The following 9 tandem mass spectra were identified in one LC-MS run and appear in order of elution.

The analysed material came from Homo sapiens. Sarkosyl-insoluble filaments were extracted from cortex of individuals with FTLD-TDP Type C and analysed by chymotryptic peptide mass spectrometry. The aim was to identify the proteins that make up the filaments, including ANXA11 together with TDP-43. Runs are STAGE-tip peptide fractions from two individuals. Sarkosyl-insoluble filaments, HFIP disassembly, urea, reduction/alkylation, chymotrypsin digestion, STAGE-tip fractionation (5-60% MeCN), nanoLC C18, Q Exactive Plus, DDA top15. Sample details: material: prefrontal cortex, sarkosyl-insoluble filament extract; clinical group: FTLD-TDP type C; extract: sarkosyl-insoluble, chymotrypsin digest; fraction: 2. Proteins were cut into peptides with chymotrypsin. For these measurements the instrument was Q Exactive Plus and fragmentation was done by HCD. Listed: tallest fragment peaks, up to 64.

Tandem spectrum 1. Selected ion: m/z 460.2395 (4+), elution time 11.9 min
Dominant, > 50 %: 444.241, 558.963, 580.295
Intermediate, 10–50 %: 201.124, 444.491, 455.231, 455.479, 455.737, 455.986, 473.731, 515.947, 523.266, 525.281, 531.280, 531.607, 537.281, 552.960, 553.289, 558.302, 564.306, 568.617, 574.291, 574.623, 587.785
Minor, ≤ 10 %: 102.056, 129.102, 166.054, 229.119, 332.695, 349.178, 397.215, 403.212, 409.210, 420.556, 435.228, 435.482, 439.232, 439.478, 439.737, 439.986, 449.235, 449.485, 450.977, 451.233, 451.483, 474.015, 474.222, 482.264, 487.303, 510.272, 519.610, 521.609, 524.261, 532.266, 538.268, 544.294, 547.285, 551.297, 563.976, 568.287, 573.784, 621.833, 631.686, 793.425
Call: VETKRRC[Carbamidomethyl]DELTRKM[Oxidation]
Confidence in the match: strong, 90%
Theoretical neutral mass: 1836.9298 Da
Bonds covered: 6 of 13
Labelled peaks:
102.056	imm. E
166.054	y(1)
201.124	a(2)
229.119	b(2)
332.695	y(5)^2+
349.178	b(8)^3+
397.215	y(6)^2+
403.212	y(12)^4+
444.241	prec-CH4SO^4+
444.491	prec-CH4SO^4+ M+1
455.737	prec-H2O^4+
455.986	prec-NH3^4+
523.266	b(8)^2+
537.281	y(12)^3+
551.297	y(4)
558.302	b(13)^3+
580.295	y(13)^3+
587.785	b(9)^2+
793.425	y(6)

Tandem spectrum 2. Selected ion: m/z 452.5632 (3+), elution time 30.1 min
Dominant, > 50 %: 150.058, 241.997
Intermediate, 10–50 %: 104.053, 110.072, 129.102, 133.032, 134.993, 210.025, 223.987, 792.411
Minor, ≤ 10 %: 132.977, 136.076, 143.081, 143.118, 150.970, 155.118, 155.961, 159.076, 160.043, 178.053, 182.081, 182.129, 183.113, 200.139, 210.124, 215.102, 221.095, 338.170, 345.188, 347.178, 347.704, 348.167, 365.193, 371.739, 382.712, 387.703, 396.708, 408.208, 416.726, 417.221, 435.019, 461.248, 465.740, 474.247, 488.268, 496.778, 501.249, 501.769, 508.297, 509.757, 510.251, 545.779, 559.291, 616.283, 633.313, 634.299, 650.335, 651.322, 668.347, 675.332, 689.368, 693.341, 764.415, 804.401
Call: QVHAGSAKAAVDAM
Confidence in the match: strong, 90%
Theoretical neutral mass: 1354.6663 Da
Bonds covered: 5 of 13
Labelled peaks:
104.053	imm. M
110.072	imm. H
150.058	y(1)
200.139	a(2)
210.124	b(2)-H2O
221.095	y(2)
347.178	b(3)-H2O
348.167	b(3)-NH3
365.193	b(3)
416.726	b(9)-H2O^2+
417.221	b(9)-NH3^2+
461.248	b(10)^2+
559.291	b(12)-H2O^2+
633.313	b(7)-H2O
634.299	b(7)-NH3
651.322	b(7)

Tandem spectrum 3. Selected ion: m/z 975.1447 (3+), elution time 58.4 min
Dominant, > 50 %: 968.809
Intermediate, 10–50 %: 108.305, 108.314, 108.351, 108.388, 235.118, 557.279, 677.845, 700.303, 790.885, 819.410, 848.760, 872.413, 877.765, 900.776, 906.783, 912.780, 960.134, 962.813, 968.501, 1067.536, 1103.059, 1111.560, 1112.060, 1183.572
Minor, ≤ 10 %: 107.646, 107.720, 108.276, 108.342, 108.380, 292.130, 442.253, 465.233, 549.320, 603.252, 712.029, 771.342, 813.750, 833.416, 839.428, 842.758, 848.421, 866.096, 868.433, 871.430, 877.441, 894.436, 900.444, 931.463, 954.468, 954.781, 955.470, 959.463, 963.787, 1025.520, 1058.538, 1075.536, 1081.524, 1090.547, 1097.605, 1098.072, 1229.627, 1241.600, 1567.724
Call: RERDSERAPASVPETPTAVTAPHSSSW isolated at M+2
Confidence in the match: strong, 90%
Theoretical neutral mass: 2920.4064 Da
Bonds covered: 10 of 26
Labelled peaks:
292.130	y(2)
442.253	b(3)
465.233	b(7)^2+
557.279	b(4)
603.252	y(5)
677.845	b(12)^2+
700.303	y(6)
771.342	y(7)
790.885	b(14)^2+
931.463	b(17)-H2O^2+
968.809	prec-NH3^3+
1025.520	b(19)^2+
1067.536	b(20)-NH3^2+
1103.059	b(21)-NH3^2+
1111.560	b(21)^2+
1112.060	b(21)^2+ M+1
1567.724	y(15)

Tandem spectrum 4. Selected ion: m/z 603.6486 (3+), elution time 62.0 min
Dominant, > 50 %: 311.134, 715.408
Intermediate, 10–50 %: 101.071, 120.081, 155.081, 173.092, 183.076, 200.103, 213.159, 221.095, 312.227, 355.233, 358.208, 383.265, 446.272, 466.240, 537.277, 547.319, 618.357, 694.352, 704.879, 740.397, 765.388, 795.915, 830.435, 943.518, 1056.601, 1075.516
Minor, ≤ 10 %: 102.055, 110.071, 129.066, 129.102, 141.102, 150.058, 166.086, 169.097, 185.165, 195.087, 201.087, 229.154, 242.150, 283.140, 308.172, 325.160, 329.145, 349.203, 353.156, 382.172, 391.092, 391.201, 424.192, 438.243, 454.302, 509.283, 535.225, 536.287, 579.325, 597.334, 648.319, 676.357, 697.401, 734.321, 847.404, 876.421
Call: EAQAGTGHIIDPATSARL isolated at M+1
Confidence in the match: very strong, 99%
Theoretical neutral mass: 1806.9224 Da
Bonds covered: 11 of 17
Labelled peaks:
101.071	imm. Q
102.055	a(1)
110.071	imm. H
129.066	int(AG)
141.102	int(PA-CO)
169.097	int(PA)
173.092	a(2)
183.076	b(2)-H2O
195.087	int(GH)
200.103	int(AQ)
201.087	b(2)
308.172	int(GHI)
311.134	b(3)-H2O
329.145	b(3)
349.203	y(7)-H2O^2+
353.156	int(GTGH)
358.208	y(7)^2+
382.172	b(4)-H2O
446.272	y(4)
547.319	y(5)
597.334	y(11)^2+
618.357	y(6)
697.401	y(7)-H2O
704.879	y(14)^2+
715.408	y(7)
734.321	b(8)-H2O
740.397	y(15)^2+
795.915	y(16)-NH3^2+
830.435	y(8)
847.404	b(9)-H2O
943.518	y(9)
1056.601	y(10)
1075.516	b(11)-H2O

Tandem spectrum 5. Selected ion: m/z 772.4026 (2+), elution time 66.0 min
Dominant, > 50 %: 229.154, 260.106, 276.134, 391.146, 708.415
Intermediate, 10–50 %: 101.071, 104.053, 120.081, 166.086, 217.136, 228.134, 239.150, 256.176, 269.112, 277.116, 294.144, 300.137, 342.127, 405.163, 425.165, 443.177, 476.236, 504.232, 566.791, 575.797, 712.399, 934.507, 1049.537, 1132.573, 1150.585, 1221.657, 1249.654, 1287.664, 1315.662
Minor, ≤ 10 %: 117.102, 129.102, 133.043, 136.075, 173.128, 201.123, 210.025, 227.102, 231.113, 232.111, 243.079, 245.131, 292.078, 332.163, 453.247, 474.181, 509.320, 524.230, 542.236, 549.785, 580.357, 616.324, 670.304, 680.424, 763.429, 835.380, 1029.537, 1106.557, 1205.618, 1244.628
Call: VRPGVAQPEDTVQF isolated at M+1
Confidence in the match: very strong, 99%
Theoretical neutral mass: 1541.7838 Da
Bonds covered: 9 of 13
Labelled peaks:
101.071	imm. Q
120.081	imm. F
166.086	y(1)
228.134	int(GVA)
239.150	b(2)-NH3
256.176	b(2)
276.134	y(2)-H2O
277.116	y(2)-NH3
294.144	y(2)
342.127	int(PED)
443.177	int(PEDT)
453.247	int(PGVAQ)
509.320	b(5)
566.791	b(11)-H2O^2+
575.797	b(11)^2+
580.357	b(6)
616.324	b(12)-H2O^2+
670.304	int(PEDTVQ)
680.424	a(7)
708.415	b(7)
835.380	y(7)
934.507	b(9)
1049.537	b(10)
1132.573	b(11)-H2O
1150.585	b(11)
1221.657	a(12)
1249.654	b(12)

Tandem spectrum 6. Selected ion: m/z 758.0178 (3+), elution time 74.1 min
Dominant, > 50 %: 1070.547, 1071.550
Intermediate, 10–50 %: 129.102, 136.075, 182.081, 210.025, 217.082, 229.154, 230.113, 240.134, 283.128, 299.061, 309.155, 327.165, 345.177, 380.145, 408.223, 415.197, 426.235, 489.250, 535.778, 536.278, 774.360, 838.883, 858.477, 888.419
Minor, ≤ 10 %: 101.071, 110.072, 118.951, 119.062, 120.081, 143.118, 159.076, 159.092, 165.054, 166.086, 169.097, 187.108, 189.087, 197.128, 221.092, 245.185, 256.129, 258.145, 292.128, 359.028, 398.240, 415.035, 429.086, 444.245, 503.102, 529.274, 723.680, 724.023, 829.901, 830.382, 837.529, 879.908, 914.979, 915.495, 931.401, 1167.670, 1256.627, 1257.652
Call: C[Carbamidomethyl]SKLPKSLSEEC[Carbamidomethyl]QEVVDTY
Confidence in the match: strong, 90%
Theoretical neutral mass: 2271.0399 Da
Bonds covered: 6 of 18
Labelled peaks:
101.071	imm. Q
136.075	imm. Y
182.081	y(1)
283.128	y(2)
380.145	y(3)-H2O
489.250	b(4)
774.360	b(13)^2+
838.883	b(14)^2+
879.908	b(15)-NH3^2+
888.419	b(15)^2+

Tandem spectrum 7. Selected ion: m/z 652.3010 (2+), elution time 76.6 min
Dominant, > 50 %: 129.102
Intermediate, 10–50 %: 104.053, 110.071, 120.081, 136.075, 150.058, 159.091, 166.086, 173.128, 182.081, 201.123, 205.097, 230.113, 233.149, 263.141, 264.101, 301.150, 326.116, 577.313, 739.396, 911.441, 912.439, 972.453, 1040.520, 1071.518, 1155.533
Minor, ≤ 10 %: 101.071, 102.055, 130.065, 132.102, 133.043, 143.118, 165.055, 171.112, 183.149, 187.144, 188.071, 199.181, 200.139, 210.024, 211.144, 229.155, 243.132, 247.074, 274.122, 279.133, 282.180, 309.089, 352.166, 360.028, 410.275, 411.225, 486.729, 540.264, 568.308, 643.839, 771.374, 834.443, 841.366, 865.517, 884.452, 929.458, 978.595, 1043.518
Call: KAPLAEEWDNM
Confidence in the match: strong, 95%
Theoretical neutral mass: 1302.5914 Da
Bonds covered: 5 of 10
Labelled peaks:
102.055	imm. E
104.053	imm. M
150.058	y(1)
159.091	imm. W
200.139	b(2)
247.074	y(2)-NH3
264.101	y(2)
410.275	b(4)
739.396	b(7)

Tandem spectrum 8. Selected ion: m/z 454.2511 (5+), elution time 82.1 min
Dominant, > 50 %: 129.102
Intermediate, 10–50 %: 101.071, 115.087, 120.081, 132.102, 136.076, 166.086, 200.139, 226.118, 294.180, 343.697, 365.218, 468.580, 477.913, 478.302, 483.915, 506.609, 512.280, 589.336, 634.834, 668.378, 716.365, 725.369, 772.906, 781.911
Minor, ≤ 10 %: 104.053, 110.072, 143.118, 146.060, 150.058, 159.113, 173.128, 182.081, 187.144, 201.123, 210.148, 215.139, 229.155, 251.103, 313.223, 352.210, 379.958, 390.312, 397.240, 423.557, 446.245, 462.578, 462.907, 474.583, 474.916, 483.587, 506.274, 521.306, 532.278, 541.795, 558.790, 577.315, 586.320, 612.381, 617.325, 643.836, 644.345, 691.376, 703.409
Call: ESAKKQSGGKVADYIPQLAKF isolated at M+2
Confidence in the match: strong, 90%
Theoretical neutral mass: 2264.2165 Da
Bonds covered: 8 of 20
Labelled peaks:
101.071	imm. Q
120.081	imm. F
136.076	imm. Y
166.086	y(1)
200.139	int(AK)
226.118	int(PQ)
294.180	y(2)
313.223	int(LAK)
343.697	y(6)-NH3^2+
352.210	y(6)^2+
365.218	y(3)
478.302	y(4)
483.915	b(14)^3+
541.795	b(11)-H2O^2+
577.315	b(12)-H2O^2+
586.320	b(12)^2+
589.336	y(5)-NH3
634.834	b(13)-H2O^2+
643.836	b(13)^2+
703.409	y(6)
716.365	b(14)-H2O^2+
725.369	b(14)^2+
772.906	b(15)-H2O^2+
781.911	b(15)^2+

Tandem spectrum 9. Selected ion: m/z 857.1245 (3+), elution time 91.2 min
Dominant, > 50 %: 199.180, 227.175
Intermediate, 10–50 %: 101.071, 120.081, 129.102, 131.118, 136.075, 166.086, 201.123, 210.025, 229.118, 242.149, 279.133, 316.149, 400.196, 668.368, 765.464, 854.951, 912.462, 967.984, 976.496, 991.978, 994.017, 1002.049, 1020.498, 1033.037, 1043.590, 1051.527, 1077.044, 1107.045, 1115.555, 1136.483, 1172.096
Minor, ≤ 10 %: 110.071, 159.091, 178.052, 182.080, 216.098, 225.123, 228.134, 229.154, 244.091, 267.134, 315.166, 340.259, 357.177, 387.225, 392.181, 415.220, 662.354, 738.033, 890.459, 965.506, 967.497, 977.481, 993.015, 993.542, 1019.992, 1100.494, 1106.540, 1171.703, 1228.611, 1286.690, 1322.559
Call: ILIQDGSQNTNVDKPLRIIGDPY
Confidence in the match: strong, 90%
Theoretical neutral mass: 2568.3548 Da
Bonds covered: 8 of 22
Labelled peaks:
101.071	imm. Q
136.075	imm. Y
182.080	y(1)
199.180	a(2)
216.098	int(SQ)
227.175	b(2)
242.149	int(IQ)
244.091	int(QD)
279.133	y(2)
315.166	int(TNV)
340.259	b(3)
357.177	int(IQD)
965.506	y(17)^2+
994.017	y(18)^2+
1043.590	y(9)
1051.527	y(19)^2+
1106.540	y(20)-H2O^2+
1107.045	y(20)-NH3^2+
1115.555	y(20)^2+
1172.096	y(21)^2+